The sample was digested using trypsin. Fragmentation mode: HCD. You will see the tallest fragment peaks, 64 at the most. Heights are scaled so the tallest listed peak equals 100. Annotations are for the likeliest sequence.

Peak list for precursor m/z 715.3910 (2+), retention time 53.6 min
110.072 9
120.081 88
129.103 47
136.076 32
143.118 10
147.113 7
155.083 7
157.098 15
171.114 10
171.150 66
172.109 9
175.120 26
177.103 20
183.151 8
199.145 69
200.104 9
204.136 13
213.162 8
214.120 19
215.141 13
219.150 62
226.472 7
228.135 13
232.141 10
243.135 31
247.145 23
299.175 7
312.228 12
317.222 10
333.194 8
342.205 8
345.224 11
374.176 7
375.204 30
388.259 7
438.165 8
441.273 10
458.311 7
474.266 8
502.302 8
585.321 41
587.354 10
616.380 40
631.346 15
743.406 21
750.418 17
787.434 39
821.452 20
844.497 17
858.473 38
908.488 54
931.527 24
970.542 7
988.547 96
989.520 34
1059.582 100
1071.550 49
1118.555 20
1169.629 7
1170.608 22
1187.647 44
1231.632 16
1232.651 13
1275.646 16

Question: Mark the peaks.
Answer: 129.103 -> y1-H2O, 147.113 -> y1, 171.150 -> a2, 199.145 -> b2, 204.136 -> y2, 228.135 -> internal AGV, 299.175 -> internal NAL, 312.228 -> b3, 317.222 -> y3, 342.205 -> internal VLE, 374.176 -> internal LEM, 388.259 -> y4, 441.273 -> b4, 502.302 -> y5, 631.346 -> y6, 787.434 -> y8, 858.473 -> y9, 989.520 -> y10, 1118.555 -> y11, 1231.632 -> y12

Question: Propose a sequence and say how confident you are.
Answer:
1) VVLEMAGVENALGK (near certain)

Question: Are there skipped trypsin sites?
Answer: No missed cleavages.

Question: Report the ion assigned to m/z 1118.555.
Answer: Peak at m/z 1118.555, assigned y11: the last 11 residues (EMAGVENALGK), charge 1+.